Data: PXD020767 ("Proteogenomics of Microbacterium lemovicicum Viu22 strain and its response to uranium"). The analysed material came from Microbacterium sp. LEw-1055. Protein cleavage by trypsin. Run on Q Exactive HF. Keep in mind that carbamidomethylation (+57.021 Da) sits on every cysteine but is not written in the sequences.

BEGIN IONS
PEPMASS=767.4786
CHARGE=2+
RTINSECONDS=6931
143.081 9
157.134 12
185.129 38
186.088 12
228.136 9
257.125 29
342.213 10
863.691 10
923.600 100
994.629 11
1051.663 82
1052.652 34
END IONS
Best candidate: IAANLGAPVLLVLGGR
Posterior probability: 90%
Calculated mass: 1532.9402 Da | Error: +1.6 ppm | Share of listed intensity explained: 85% | Bonds covered: 4 of 15 | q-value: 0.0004 | Measured neutral mass: 1532.943 Da
Annotation: 143.081 int(AA), 157.134 a_2, 185.129 b_2, 186.088 int(AN), 228.136 int(NL), 257.125 int(AAN), 923.600 y_9, 994.629 y_10, 1051.663 y_11